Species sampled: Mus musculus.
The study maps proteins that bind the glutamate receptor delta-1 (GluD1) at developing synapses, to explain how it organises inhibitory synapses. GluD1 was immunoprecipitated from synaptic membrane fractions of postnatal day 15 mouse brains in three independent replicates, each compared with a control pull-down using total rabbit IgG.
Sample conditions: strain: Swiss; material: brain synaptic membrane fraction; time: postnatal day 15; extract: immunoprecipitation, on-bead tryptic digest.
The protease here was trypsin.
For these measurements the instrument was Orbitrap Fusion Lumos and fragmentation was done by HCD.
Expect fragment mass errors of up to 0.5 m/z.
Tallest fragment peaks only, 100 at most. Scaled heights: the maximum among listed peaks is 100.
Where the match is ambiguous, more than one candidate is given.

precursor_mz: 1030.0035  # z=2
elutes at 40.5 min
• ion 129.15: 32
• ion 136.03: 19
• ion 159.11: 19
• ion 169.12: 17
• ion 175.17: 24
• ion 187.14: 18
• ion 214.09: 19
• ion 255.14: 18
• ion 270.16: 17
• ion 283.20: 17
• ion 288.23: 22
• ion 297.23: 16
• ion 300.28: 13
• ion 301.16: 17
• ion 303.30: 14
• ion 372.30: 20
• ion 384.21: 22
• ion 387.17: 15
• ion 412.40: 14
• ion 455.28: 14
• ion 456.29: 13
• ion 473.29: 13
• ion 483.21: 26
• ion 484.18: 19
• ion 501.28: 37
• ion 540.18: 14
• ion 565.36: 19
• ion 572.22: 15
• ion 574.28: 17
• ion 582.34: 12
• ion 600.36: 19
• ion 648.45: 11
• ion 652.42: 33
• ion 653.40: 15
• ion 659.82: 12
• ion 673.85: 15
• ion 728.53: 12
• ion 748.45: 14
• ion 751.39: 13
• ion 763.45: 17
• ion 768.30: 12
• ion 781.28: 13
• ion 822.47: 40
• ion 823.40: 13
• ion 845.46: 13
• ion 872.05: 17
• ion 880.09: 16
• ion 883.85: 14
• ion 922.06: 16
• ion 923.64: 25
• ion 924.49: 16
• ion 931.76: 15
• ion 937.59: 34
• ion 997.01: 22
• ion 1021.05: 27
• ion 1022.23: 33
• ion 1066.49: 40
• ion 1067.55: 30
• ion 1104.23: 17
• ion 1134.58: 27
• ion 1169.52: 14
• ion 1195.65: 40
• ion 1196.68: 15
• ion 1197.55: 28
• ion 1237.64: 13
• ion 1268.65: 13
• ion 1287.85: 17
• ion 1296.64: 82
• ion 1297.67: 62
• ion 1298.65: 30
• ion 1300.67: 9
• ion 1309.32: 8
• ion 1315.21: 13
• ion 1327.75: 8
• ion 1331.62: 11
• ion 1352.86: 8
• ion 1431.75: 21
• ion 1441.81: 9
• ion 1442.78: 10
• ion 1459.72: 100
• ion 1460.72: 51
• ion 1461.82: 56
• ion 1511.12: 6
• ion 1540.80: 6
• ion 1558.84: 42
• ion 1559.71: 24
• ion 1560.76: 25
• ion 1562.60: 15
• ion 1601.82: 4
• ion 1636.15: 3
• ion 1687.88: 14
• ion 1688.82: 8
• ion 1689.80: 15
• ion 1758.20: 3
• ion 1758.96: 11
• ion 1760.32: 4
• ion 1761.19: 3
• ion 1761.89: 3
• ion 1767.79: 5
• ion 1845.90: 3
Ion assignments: y2 = 303.30, y4 = 565.36, y5 = 652.42, y6 = 751.39, y7 = 822.47, y8 = 937.59, y9 = 1066.49, y10 = 1195.65, y11 = 1296.64, y12 = 1459.72, y13 = 1558.84, y14 = 1687.88, y15 = 1758.96, y15^2 = 880.09, y16 = 1845.90, y16^2 = 923.64, b3 = 214.09, b4 = 301.16, b5 = 372.30, b6 = 501.28, b7 = 600.36, b8 = 763.45, b12 = 1237.64, y1-18 = 129.15, y13-18 = 1540.80, b4-18 = 283.20, b6-18 = 483.21, b7-18 = 582.34, a6 = 473.29, parent-18^2 = 1021.05, imm(Y) = 136.03, y5 M+1 = 653.40, y7 M+1 = 823.40, y9 M+1 = 1067.55, y10 M+1 = 1196.68, y11 M+1 = 1297.67, y12 M+1 = 1460.72, y13 M+1 = 1559.71, y14 M+1 = 1688.82
Match: GGVSAEVYTEEDAVSYVRK
Estimated confidence: almost certain, 99%
PTMs: none; Elemental formula: C89H139N23O33; Backbone bonds with an ion: 14 of 18; Protein match: cAMP-dependent protein kinase type I-beta regulatory subunit (Prkar1b, P12849); Protein positions: 98-116; Protein's organism: Mus musculus; Precursor neutral mass: 2057.992 Da